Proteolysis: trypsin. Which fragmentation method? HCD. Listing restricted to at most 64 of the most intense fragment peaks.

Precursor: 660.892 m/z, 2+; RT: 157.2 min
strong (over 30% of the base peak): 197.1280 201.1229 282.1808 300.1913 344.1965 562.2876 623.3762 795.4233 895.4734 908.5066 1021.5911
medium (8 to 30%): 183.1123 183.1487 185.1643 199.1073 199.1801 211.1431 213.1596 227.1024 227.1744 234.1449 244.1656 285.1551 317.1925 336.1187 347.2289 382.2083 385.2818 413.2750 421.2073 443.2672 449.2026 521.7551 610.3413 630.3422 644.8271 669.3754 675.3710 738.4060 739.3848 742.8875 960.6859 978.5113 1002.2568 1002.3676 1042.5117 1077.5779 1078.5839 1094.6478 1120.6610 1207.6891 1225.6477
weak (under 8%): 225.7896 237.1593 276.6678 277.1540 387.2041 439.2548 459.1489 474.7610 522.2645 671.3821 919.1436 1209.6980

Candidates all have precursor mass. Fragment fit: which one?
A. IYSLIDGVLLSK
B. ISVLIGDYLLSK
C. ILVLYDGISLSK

Choose B, ISVLIGDYLLSK. Count of matched b and y ions: 4 for A, 12 for B and 4 for C.

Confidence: near certain
Fragment matches:
- b2-H2O, 183.1123
- int. VL-CO, 185.1643
- int. LI-CO, 199.1801
- b2, 201.1229
- int. VL, 213.1596
- int. LI, 227.1744
- y2, 234.1449
- int. YL, 277.1540
- b3-H2O, 282.1808
- b3, 300.1913
- int. GDY, 336.1187
- y3, 347.2289
- a4, 385.2818
- b4, 413.2750
- int. IGDY, 449.2026
- y5, 623.3762
- y6, 738.4060
- y7, 795.4233
- y8, 908.5066
- y9, 1021.5911
- y10, 1120.6610
- y11, 1207.6891
Further peaks fit a co-eluting peptide: GLNPLPVFVM[+15.9949]GVEGHVAAR, charge 3, m/z 660.35; its peaks: b3 285.1551, y3 317.1925, b4 382.2083, y6 610.3413, y7 739.3848, y9 895.4734, y10 1042.5117